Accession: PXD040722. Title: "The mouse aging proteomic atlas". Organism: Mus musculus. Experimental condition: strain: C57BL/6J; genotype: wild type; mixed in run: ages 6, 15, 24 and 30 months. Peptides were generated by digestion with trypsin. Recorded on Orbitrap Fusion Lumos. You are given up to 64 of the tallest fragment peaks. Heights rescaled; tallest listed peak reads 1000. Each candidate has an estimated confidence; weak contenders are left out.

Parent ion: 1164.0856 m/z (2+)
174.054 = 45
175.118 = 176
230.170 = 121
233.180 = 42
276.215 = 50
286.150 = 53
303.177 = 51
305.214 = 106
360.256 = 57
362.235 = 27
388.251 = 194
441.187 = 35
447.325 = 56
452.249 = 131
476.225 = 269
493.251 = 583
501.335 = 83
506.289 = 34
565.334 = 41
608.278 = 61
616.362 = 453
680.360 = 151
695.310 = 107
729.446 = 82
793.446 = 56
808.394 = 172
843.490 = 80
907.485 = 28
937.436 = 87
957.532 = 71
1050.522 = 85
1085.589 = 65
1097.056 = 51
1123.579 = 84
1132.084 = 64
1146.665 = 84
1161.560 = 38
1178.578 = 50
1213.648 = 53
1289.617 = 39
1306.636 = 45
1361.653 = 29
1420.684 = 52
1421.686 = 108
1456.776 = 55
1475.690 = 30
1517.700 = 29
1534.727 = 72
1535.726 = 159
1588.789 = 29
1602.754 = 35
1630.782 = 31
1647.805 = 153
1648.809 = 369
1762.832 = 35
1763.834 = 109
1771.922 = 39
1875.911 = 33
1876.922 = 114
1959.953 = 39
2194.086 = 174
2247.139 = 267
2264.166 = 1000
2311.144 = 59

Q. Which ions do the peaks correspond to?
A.
175.118  y1 +R
303.177  y2 +Q
493.251  y3 +W[Trp->Kynurenin]
608.278  y4 +D
695.310  y5 +S
808.394  y6 +L
937.436  y7 +E
1050.522  y8 +L
1178.578  y9 +Q
1306.636  y10 +Q
1420.684  y11 +N
1534.727  y12 +N
1647.805  y13 +I
1762.832  y14 +D
1875.911  y15 +L
452.249  b1 +[TMTpro]-M[Oxidation]
565.334  b2 +L
680.360  b3 +D
793.446  b4 +I
907.485  b5 +N
286.150  y2-NH3
476.225  y3-NH3
1161.560  y9-NH3
1289.617  y10-NH3
1517.700  y12-NH3
1630.782  y13-NH3
501.335  b2-CH4SO
616.362  b3-CH4SO
729.446  b4-CH4SO
843.490  b5-CH4SO
957.532  b6-CH4SO
1085.589  b7-CH4SO
1213.648  b8-CH4SO
1132.084  prec-CH4SO++
305.214  intact tag

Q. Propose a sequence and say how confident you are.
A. [TMTpro]-M[Oxidation]LDINNQQLELSDW[Trp->Kynurenin]QR
P(correct): 0.90

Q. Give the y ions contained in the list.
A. y1, y2, y3, y4, y5, y6, y7, y8, y9, y10, y11, y12, y13, y14 and y15.